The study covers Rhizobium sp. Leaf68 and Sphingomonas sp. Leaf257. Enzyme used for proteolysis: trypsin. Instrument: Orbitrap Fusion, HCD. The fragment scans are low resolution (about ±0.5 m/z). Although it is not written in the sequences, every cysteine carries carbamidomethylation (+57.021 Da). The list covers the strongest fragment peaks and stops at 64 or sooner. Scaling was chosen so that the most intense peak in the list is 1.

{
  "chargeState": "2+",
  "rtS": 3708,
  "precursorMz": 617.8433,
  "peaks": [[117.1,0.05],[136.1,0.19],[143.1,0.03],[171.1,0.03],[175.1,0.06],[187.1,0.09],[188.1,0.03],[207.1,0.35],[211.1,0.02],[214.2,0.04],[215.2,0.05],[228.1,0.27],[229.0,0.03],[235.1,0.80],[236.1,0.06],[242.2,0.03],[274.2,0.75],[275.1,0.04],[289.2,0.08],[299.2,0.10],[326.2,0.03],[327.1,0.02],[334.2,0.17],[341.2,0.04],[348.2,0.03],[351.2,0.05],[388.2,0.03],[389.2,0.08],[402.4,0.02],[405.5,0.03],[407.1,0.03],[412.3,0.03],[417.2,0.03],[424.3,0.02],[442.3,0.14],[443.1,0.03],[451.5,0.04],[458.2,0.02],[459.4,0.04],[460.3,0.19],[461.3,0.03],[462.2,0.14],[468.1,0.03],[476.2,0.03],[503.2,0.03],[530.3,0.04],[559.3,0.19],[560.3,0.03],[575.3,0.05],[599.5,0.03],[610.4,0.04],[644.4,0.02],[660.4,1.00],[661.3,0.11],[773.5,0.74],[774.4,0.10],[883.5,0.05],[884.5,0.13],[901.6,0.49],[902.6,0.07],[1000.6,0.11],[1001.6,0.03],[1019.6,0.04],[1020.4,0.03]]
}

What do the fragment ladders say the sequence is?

Charge 2+ and m/z 617.8433 put the neutral mass of the precursor at 1233.672 Da.

The y ladder begins at 19.018 (water plus a proton) and is read from the C-terminus:
y1 175.1: +156.1 = R
y2 274.2: +99.1 = V
y3 389.2: +115.0 = D
y4 460.3: +71.1 = A
y5 559.3: +99.0 = V
y6 660.4: +101.1 = T
y7 773.5: +113.1 = L/I
y8 901.6: +128.1 = K/Q
y9 1000.6: +99.0 = V
Step from the final y ion to the whole peptide (MH+): 234.1 = possibly A + Y, or F + S, or H + P, or M(+15.99) + S

b ions read from the N-terminal end; the starting point is a proton (1.007):
b2 235.1: +234.1 = possibly A + Y, or F + S, or H + P, or M(+15.99) + S
b3 334.2: +99.1 = V
b4 462.2: +128.0 = K/Q
b5 575.3: +113.1 = L/I

Result: [gap 234.1]V(K/Q)LTVADVR, incomplete where a mass is shown. Any L could be I.

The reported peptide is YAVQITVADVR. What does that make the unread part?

234.1 Da is YA, whose residues add up to 234.100.
Its calculated mass is 1233.672 Da, and the precursor gives 1233.672.

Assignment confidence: 0.99
Fragment matches: 660.4: y6, 235.1: b2, 274.2: y2, 773.5: y7, 901.6: y8, 207.1: a2, 460.3: y4, 559.3: y5, 334.2: b3, 442.3: y4-H2O or y8-H2O++, 462.2: b4, 884.5: y8-NH3, 1000.6: y9, 661.3: y6 M+1, 774.4: y7 M+1, 389.2: y3, 902.6: y8 M+1, 175.1: y1, 883.5: y8-H2O, 575.3: b5, 560.3: y5 M+1, 1001.6: y9 M+1, 461.3: y4 M+1